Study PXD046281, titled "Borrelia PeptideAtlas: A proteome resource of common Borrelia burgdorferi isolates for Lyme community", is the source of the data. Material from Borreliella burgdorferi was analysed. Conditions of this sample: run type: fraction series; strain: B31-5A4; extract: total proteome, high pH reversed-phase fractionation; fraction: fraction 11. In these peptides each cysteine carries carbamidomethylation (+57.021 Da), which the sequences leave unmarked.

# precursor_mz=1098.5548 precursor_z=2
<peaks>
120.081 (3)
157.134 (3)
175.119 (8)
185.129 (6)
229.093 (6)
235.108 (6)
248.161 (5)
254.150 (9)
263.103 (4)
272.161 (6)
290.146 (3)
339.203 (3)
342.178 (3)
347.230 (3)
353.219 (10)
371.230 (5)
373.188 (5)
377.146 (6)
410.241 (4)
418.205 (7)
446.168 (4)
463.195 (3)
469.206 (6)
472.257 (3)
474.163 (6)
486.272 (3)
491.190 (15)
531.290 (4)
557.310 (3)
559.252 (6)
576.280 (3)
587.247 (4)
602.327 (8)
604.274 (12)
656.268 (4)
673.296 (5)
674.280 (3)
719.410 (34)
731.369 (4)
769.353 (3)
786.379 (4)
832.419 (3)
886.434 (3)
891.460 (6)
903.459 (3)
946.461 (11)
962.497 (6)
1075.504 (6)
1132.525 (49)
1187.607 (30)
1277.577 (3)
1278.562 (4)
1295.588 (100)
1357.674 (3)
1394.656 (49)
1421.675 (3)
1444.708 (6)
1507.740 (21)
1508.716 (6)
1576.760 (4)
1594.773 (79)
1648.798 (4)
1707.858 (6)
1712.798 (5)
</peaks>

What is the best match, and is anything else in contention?
AISVLGFSSM(ox)PQAGDPFQVTK (confidence 0.99)

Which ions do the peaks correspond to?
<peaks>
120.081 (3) imm(F)
157.134 (3) a2
175.119 (8) n/a
185.129 (6) b2
229.093 (6) n/a
235.108 (6) n/a
248.161 (5) y2
254.150 (9) b3-H2O
263.103 (4) n/a
272.161 (6) b3
290.146 (3) n/a
339.203 (3) n/a
342.178 (3) n/a
347.230 (3) y3
353.219 (10) b4-H2O
371.230 (5) b4
373.188 (5) int PFQ
377.146 (6) n/a
410.241 (4) n/a
418.205 (7) n/a
446.168 (4) n/a
463.195 (3) n/a
469.206 (6) int PQAGD
472.257 (3) int PFQV
474.163 (6) n/a
486.272 (3) n/a
491.190 (15) n/a
531.290 (4) n/a
557.310 (3) n/a
559.252 (6) n/a
576.280 (3) n/a
587.247 (4) n/a
602.327 (8) n/a
604.274 (12) n/a
656.268 (4) n/a
673.296 (5) n/a
674.280 (3) n/a
719.410 (34) y6
731.369 (4) n/a
769.353 (3) n/a
786.379 (4) n/a
832.419 (3) n/a
886.434 (3) n/a
891.460 (6) y8
903.459 (3) n/a
946.461 (11) n/a
962.497 (6) y9
1075.504 (6) n/a
1132.525 (49) n/a
1187.607 (30) y11
1277.577 (3) n/a
1278.562 (4) n/a
1295.588 (100) n/a
1357.674 (3) y13-CH4SO
1394.656 (49) n/a
1421.675 (3) y13
1444.708 (6) y14-CH4SO
1507.740 (21) n/a
1508.716 (6) y14
1576.760 (4) n/a
1594.773 (79) n/a
1648.798 (4) y16-CH4SO
1707.858 (6) n/a
1712.798 (5) y16
</peaks>

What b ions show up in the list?
b2, b3 and b4.

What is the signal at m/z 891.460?
m/z 891.460 is assigned as y8, that is, the last 8 residues (GDPFQVTK), charge 1+.